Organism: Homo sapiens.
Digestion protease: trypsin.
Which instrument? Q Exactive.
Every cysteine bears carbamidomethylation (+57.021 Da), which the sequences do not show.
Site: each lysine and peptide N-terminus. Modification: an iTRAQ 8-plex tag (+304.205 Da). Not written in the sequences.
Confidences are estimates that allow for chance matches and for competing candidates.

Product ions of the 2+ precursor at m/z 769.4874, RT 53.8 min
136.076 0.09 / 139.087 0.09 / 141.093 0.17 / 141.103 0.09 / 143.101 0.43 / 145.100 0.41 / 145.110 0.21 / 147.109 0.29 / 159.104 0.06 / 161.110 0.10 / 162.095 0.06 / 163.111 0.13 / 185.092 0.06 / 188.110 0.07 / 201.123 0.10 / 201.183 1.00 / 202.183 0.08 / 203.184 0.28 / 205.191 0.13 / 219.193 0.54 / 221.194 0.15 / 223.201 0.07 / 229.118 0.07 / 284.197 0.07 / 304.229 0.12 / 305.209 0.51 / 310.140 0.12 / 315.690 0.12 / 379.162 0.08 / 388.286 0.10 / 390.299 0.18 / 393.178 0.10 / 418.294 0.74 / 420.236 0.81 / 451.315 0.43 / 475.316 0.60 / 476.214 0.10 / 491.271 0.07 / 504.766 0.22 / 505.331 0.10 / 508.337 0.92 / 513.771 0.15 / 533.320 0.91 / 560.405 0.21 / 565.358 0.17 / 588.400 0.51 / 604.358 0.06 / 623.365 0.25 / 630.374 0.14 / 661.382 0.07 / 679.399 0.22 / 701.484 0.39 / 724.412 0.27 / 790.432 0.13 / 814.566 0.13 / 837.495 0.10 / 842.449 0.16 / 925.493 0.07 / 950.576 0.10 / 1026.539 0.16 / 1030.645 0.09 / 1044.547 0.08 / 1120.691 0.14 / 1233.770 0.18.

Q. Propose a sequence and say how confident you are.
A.
1) IGILITDGK (prob. 99%)

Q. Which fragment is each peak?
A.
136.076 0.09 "?" / 139.087 0.09 "?" / 141.093 0.17 "?" / 141.103 0.09 "?" / 143.101 0.43 "?" / 145.100 0.41 "?" / 145.110 0.21 "?" / 147.109 0.29 "?" / 159.104 0.06 "?" / 161.110 0.10 "?" / 162.095 0.06 "?" / 163.111 0.13 "?" / 185.092 0.06 "?" / 188.110 0.07 "?" / 201.123 0.10 "?" / 201.183 1.00 "?" / 202.183 0.08 "?" / 203.184 0.28 "?" / 205.191 0.13 "?" / 219.193 0.54 "?" / 221.194 0.15 "?" / 223.201 0.07 "?" / 229.118 0.07 "?" / 284.197 0.07 "int. GIL" / 304.229 0.12 "?" / 305.209 0.51 "cleaved tag" / 310.140 0.12 "?" / 315.690 0.12 "?" / 379.162 0.08 "?" / 388.286 0.10 "?" / 390.299 0.18 "a1" / 393.178 0.10 "?" / 418.294 0.74 "b1" / 420.236 0.81 "?" / 451.315 0.43 "y1" / 475.316 0.60 "b2" / 476.214 0.10 "?" / 491.271 0.07 "?" / 504.766 0.22 "?" / 505.331 0.10 "?" / 508.337 0.92 "y2" / 513.771 0.15 "?" / 533.320 0.91 "?" / 560.405 0.21 "a3" / 565.358 0.17 "?" / 588.400 0.51 "b3" / 604.358 0.06 "?" / 623.365 0.25 "y3" / 630.374 0.14 "?" / 661.382 0.07 "?" / 679.399 0.22 "?" / 701.484 0.39 "b4" / 724.412 0.27 "y4" / 790.432 0.13 "?" / 814.566 0.13 "b5" / 837.495 0.10 "y5" / 842.449 0.16 "?" / 925.493 0.07 "?" / 950.576 0.10 "y6" / 1026.539 0.16 "?" / 1030.645 0.09 "b7" / 1044.547 0.08 "?" / 1120.691 0.14 "y8" / 1233.770 0.18 "?".
Probably co-isolated: DLPPDTTLLDLQNNK/3 at m/z 769.10, with b2 533.320, y2 565.358, b3 630.374, y3 679.399, b5 842.449, b7 1044.547